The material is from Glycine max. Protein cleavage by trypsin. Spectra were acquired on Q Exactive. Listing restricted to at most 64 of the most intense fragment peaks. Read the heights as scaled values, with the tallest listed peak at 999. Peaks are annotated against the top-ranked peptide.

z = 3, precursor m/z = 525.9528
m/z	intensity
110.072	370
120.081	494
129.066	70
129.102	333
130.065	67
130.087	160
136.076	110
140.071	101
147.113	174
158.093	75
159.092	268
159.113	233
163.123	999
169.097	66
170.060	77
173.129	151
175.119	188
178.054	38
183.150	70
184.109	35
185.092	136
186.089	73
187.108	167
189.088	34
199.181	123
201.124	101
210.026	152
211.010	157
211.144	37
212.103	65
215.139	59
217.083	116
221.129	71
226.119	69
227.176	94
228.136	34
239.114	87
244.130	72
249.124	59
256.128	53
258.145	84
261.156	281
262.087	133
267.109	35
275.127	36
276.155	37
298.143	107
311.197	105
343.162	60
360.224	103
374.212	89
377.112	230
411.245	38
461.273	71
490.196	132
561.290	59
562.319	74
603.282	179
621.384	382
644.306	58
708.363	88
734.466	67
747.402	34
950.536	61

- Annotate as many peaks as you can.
  y1 +K 147.113 | y2 +N 261.156 | y3 +V 360.224 | y4 +T 461.273 | y5 +T 562.319 | y7 +NA 747.402 | b2 +LI 227.176 | b3 +M(ox) 374.212 | b5 +ND 603.282 | y1-H2O 129.102 | y1-NH3 130.087 | y2-NH3 244.130 | b9-CH4SO 950.536 | a2 199.181

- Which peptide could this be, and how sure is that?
  LIM(ox)NDLLNATTVNK, very high, 99%